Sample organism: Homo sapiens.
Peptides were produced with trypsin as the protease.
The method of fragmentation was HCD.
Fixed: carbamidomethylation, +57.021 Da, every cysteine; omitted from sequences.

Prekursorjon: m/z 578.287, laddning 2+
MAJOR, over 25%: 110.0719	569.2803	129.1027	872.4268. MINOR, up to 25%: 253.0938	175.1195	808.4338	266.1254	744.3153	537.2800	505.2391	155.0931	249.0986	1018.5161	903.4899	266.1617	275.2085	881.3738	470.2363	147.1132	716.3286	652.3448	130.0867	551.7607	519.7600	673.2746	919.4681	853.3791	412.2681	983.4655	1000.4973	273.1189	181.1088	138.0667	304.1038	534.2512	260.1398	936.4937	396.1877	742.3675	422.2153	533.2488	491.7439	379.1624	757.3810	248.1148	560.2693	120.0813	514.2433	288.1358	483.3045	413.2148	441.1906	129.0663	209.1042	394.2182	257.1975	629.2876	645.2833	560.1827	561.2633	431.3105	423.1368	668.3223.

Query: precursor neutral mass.
1154.559 Da, the result of (m/z minus 1.00728) times 2.

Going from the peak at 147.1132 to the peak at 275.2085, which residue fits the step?
The difference is 128.0953, which corresponds to lysine (K), residue mass 128.0950.

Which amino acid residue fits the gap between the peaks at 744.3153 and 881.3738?
Subtraction gives 137.0585, which matches the residue mass of histidine (H) (137.0589).

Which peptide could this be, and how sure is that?
HN[Deamidated]CFLAHKK [90%]

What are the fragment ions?
147.1132 is y1 | 275.2085 is y2 | 412.2681 is y3 | 483.3045 is y4 | 903.4899 is y7 | 1018.5161 is y8 | 253.0938 is b2 | 673.2746 is b5 | 744.3153 is b6 | 881.3738 is b7 | 441.1906 is b7++ | 505.2391 is b8++ | 129.1027 is y1-H2O | 130.0867 is y1-NH3 | 257.1975 is y2-H2O | 645.2833 is a5 | 853.3791 is a7 | 569.2803 is precursor-H2O++ | 181.1088 is int(AH-CO) | 209.1042 is int(AH) | 266.1617 is int(HK) | 423.1368 is int(N[Deamidated]CF) | 110.0719 is immonium H | 120.0813 is immonium F

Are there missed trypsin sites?
1 missed: after K8.

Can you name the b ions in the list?
b2, b5, b6, b7 and b8.

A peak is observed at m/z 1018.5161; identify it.
m/z 1018.5161 is labelled y8, which refers to the last 8 residues (NCFLAHKK), charge 1+.